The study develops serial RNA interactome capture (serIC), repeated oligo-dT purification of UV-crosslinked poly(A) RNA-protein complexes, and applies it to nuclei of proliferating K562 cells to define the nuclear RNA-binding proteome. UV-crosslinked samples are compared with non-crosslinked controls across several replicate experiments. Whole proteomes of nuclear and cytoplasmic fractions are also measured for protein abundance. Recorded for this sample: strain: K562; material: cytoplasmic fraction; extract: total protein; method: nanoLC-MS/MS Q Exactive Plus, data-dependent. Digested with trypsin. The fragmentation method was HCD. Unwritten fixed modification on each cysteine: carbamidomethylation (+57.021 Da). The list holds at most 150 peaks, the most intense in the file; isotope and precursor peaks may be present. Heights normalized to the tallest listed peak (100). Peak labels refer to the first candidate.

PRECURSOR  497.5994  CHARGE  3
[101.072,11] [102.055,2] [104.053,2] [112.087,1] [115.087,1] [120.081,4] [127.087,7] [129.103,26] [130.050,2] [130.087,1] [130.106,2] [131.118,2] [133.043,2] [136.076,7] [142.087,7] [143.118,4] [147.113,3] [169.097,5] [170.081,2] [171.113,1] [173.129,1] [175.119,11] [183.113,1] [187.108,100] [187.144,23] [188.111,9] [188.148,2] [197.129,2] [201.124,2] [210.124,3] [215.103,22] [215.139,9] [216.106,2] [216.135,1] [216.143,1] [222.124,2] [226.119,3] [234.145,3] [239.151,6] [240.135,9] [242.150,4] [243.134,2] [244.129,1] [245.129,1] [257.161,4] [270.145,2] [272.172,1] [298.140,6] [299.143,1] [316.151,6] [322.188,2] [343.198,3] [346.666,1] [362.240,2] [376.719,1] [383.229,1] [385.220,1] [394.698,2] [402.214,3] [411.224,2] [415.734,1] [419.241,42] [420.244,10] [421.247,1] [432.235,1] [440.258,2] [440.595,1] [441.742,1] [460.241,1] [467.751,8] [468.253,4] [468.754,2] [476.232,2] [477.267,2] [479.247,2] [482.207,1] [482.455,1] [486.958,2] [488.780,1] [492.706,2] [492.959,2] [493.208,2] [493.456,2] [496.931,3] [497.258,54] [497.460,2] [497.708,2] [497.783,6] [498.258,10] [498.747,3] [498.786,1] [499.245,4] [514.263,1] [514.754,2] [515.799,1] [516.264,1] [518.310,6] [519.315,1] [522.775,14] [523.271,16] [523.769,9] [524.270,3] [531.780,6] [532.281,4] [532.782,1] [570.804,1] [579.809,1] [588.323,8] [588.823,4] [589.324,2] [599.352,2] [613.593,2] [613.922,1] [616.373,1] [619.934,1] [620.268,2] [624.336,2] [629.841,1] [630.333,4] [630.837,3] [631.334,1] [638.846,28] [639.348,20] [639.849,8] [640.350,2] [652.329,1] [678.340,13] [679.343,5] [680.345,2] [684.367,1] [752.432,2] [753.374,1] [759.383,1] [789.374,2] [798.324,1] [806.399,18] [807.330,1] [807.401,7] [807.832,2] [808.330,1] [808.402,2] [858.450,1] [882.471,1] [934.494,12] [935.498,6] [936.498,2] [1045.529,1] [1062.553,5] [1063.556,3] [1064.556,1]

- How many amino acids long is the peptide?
  12 amino acid residues.

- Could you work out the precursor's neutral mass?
  1489.776 Da, obtained as 3 × (m/z − 1.00728).

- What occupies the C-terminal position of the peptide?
  Arginine (R)

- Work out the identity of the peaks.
  y1 +R 175.119 | y2 +F 322.188 | y3 +P 419.241 | y3²⁺ 210.124 | y4 +V 518.310 | y5 +C 678.340 | y6 +Q 806.399 | y7 +K 934.494 | y7²⁺ 467.751 | y8 +Q 1062.553 | y8²⁺ 531.780 | y9²⁺ +L 588.323 | y10²⁺ +T 638.846 | b2 +DV 215.103 | b3 +T 316.151 | b6²⁺ +LQK 343.198 | y3-NH3 402.214 | y6-NH3 789.374 | y8-NH3 1045.529 | y8-NH3²⁺ 523.271 | y9-NH3²⁺ 579.809 | y10-H2O²⁺ 629.841 | y10-NH3²⁺ 630.333 | b3-H2O 298.140 | b4-H2O 411.224 | a2 187.108 | internal-VT-CO 173.129 | internal-VT-H2O 183.113 | internal-TL-CO 187.144 | internal-VP 197.129 | internal-VT 201.124 | internal-TL 215.139 | internal-LQ 242.150 | internal-PF 245.129 | internal-QK 257.161 | internal-QKQ 385.220 | internal-KQCV 516.264 | immonium Q 101.072 | immonium R-NH3 112.087 | immonium F 120.081 | immonium C(cam) 133.043 | a2 iso1 188.111 | internal-TL-CO iso1 188.148 | b2 iso1 216.106 | internal-TL iso1 216.143 | b3-H2O iso1 299.143 | y3 iso1 420.244 | y3 iso2 421.247 | y7²⁺ iso1 468.253 | y7²⁺ iso2 468.754 | y4 iso1 519.315 | y8-NH3²⁺ iso1 523.769 | y8-NH3²⁺ iso2 524.270 | y8²⁺ iso1 532.281 | y8²⁺ iso2 532.782 | y9²⁺ iso1 588.823 | y9²⁺ iso2 589.324 | y10-NH3²⁺ iso1 630.837 | y10-NH3²⁺ iso2 631.334 | y10²⁺ iso1 639.348 | y10²⁺ iso2 639.849 | y10²⁺ iso3 640.350 | y5 iso1 679.343 | y5 iso2 680.345 | y6 iso1 807.401 | y6 iso2 808.402 | y7 iso1 935.498 | y7 iso2 936.498 | y8 iso1 1063.556 | y8 iso2 1064.556

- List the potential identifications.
  DVTLQKQCVPFR
Certainty: secure

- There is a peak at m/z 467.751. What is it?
  The peak at m/z 467.751 is y7²⁺: the last 7 residues (KQCVPFR), charge 2+.